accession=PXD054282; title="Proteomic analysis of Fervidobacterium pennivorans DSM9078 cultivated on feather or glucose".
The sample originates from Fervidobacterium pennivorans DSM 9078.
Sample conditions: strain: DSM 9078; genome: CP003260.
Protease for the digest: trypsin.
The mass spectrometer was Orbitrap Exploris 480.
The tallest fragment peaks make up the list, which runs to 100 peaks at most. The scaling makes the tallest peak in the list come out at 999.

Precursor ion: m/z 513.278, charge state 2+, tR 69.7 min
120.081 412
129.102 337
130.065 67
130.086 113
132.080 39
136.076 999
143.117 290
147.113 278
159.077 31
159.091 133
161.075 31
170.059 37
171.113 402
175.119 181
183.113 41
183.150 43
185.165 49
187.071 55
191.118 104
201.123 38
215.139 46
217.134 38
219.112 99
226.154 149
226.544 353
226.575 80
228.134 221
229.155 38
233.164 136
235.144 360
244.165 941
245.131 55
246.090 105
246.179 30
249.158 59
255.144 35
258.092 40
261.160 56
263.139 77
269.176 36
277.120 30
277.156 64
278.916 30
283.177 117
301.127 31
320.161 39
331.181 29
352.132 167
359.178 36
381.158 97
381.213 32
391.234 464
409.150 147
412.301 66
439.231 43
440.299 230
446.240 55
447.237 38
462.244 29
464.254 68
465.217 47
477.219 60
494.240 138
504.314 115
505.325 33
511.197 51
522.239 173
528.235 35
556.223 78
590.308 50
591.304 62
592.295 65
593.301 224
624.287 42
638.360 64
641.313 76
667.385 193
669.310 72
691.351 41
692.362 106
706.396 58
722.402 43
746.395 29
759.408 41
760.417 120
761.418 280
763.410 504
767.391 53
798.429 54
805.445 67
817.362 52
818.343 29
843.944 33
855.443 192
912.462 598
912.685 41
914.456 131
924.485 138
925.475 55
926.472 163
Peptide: LGGMYIFPK (99%)
Modifications: none; Molecular formula: C50H76N10O11S; Monoisotopic mass: 1024.5416 Da; Explained intensity: 53%; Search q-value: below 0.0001; Organism: Fervidobacterium pennivorans; Peptide ends: one end was not made by the enzyme
Ions assigned: 120.081 is imm. F, 129.102 is y1-H2O, 130.086 is y1-NH3, 136.076 is imm. Y, 143.117 is a2, 147.113 is y1, 171.113 is b2, 226.154 is y2-H2O, 228.134 is b3, 233.164 is int IF-CO, 244.165 is y2, 246.090 is int GGM, 249.158 is int YI-CO, 261.160 is int IF, 277.156 is int YI, 331.181 is a4, 352.132 is int GMY, 359.178 is b4, 391.234 is y3, 465.217 is int GMYI, 494.240 is a5, 504.314 is y4, 522.239 is b5, 667.385 is y5, 798.429 is y6, 855.443 is y7, 912.462 is y8